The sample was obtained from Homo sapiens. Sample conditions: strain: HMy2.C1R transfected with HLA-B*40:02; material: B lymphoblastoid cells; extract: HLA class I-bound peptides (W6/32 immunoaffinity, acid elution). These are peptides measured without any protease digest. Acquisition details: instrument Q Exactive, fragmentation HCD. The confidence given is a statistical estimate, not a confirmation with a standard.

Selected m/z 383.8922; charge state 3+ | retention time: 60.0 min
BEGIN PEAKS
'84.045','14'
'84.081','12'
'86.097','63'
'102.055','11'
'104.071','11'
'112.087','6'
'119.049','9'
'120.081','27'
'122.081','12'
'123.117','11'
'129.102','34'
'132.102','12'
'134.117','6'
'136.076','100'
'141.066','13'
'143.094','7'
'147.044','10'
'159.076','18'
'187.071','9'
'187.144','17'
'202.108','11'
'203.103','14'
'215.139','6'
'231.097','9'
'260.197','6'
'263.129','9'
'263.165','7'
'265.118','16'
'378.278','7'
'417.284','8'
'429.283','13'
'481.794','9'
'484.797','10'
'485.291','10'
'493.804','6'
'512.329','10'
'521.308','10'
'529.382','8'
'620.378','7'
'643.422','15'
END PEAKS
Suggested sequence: YETINRIKL
Confidence in the match: confident
Elemental formula: C52H88N14O15
Error: -0.5 ppm
Bonds covered: 7 of 8
From protein: Rab GDP dissociation inhibitor beta (GDI2, P50395)
Species: Homo sapiens
Measured neutral mass: 1148.655 Da
Order not fixed by the main ion series: T3-I4
Peaks accounted for:
BEGIN PEAKS
'84.045','14' imm E-H2O
'84.081','12' imm K-NH3
'86.097','63' imm L/I
'102.055','11' imm E
'104.071','11' ?
'112.087','6' imm R-NH3
'119.049','9' ?
'120.081','27' ?
'122.081','12' ?
'123.117','11' ?
'129.102','34' ?
'132.102','12' y(1)
'134.117','6' ?
'136.076','100' imm Y
'141.066','13' ?
'143.094','7' ?
'147.044','10' ?
'159.076','18' ?
'187.071','9' ?
'187.144','17' y(3)²⁺
'202.108','11' ?
'203.103','14' internal ET-CO
'215.139','6' internal TI
'231.097','9' internal ET
'260.197','6' y(2)
'263.129','9' ?
'263.165','7' ?
'265.118','16' a(2)
'378.278','7' ?
'417.284','8' ?
'429.283','13' y(7)²⁺
'481.794','9' ?
'484.797','10' y(8)-H2O²⁺
'485.291','10' y(8)-NH3²⁺
'493.804','6' y(8)²⁺
'512.329','10' internal NRIK
'521.308','10' ?
'529.382','8' y(4)
'620.378','7' ?
'643.422','15' y(5)
END PEAKS